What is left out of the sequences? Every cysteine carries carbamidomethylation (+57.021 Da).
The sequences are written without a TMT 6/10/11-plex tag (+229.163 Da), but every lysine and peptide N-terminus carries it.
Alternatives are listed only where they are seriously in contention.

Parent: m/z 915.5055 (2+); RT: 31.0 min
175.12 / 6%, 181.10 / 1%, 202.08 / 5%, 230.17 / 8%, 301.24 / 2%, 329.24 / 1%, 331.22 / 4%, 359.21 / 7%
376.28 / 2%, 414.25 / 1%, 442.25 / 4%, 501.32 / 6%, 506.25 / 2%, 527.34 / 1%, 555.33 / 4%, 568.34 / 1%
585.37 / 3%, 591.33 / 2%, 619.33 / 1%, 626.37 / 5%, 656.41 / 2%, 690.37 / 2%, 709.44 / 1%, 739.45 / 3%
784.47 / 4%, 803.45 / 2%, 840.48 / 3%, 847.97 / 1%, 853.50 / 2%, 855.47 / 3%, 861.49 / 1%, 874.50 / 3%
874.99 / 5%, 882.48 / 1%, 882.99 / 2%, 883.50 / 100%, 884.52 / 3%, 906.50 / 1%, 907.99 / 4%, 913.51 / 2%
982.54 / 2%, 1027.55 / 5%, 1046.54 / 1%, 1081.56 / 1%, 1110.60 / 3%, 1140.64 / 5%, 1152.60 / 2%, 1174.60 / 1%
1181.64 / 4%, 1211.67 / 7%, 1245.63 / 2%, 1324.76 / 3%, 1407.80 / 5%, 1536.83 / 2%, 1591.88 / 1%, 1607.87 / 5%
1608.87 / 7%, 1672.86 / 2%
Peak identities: 175.12 = y1 | 230.17 = tag ion | 331.22 = a1 | 359.21 = b1 | 442.25 = b2-CH4SO | 506.25 = b2 | 555.33 = b3-CH4SO | 568.34 = y5-NH3 | 585.37 = y5 | 619.33 = b3 | 626.37 = b4-CH4SO | 656.41 = y6 | 690.37 = b4 | 739.45 = b5-CH4SO | 784.47 = y7 | 803.45 = b5 | 853.50 = b6-CH4SO | 883.50 = precursor-CH4SO²⁺ | 906.50 = precursor-H2O²⁺ | 913.51 = y8 | 982.54 = b7-CH4SO | 1027.55 = y9 | 1046.54 = b7 | 1110.60 = b8-CH4SO | 1140.64 = y10 | 1174.60 = b8 | 1181.64 = b9-CH4SO | 1211.67 = y11 | 1245.63 = b9 | 1324.76 = y12 | 1407.80 = y13-CH4SO
Putative IDs: {"EM[+15.9949]IALNEQAPTVLR": "99%"}
Modifications: oxidation on M2 | Formula: C76[13C]4H137N20[15N]O25S | Backbone bonds with an ion: 10 of 13 | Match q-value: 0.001 | Neutral mass: 1828.996 Da

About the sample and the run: The sample was prepared from Chryseobacterium sp. P567. Recorded for this sample: strain: WX1; material: cells; time: 24 h; medium: doxycycline degradation medium. Digestion was done with trypsin. Precursors were fragmented using HCD; instrument: Orbitrap Exploris 480.